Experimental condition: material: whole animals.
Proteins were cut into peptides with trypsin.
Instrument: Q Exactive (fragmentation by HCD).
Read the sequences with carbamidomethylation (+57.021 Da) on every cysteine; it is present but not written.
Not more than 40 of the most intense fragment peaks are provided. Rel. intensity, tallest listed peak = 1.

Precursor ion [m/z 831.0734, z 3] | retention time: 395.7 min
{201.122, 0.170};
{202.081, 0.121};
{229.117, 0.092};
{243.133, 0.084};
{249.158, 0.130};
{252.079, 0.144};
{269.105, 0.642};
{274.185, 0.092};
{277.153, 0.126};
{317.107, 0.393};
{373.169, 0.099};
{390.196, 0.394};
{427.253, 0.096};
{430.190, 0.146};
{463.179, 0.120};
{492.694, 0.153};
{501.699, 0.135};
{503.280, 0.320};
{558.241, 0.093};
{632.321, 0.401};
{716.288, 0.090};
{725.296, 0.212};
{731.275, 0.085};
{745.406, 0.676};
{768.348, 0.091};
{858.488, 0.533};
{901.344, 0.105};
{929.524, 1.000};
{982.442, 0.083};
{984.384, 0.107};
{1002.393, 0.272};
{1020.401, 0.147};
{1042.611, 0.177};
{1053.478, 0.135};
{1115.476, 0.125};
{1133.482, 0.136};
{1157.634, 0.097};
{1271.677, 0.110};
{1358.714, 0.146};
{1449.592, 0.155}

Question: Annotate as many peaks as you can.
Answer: 390.196 = y3 +NEK; 503.280 = y4 +L; 632.321 = y5 +E; 745.406 = y6 +I; 858.488 = y7 +I; 929.524 = y8 +A; 1042.611 = y9 +I; 1157.634 = y10 +D; 1271.677 = y11 +N; 1358.714 = y12 +S; 269.105 = b2 +MH; 731.275 = b6; 1020.401 = b9 +TST; 1133.482 = b10 +L; 1449.592 = b13 +SND; 725.296 = b13²⁺; 373.169 = y3-NH3; 901.344 = b8-H2O; 1002.393 = b9-H2O; 501.699 = b9-H2O²⁺; 1115.476 = b10-H2O; 558.241 = b10-H2O²⁺; 716.288 = b13-H2O²⁺; 201.122 = int(LS); 202.081 = int(SN); 229.117 = int(DI); 243.133 = int(IE); 317.107 = int(SND); 427.253 = int(AIIE); 430.190 = int(LSND); 463.179 = int(PSYD)

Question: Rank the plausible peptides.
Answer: MHPSYDTSTLSNDIAIIELNEK
ID confidence: secure
Not ruled out: none in contention

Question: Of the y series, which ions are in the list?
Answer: y3, y4, y5, y6, y7, y8, y9, y10, y11 and y12.

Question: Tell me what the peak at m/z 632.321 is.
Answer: The ion at m/z 632.321 is y5, corresponding to the last 5 residues (ELNEK), charge 1+.

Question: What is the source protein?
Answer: CUB domain-containing protein (TRIADDRAFT_55983, B3RTN0, Trichoplax adhaerens), residues 251 to 272.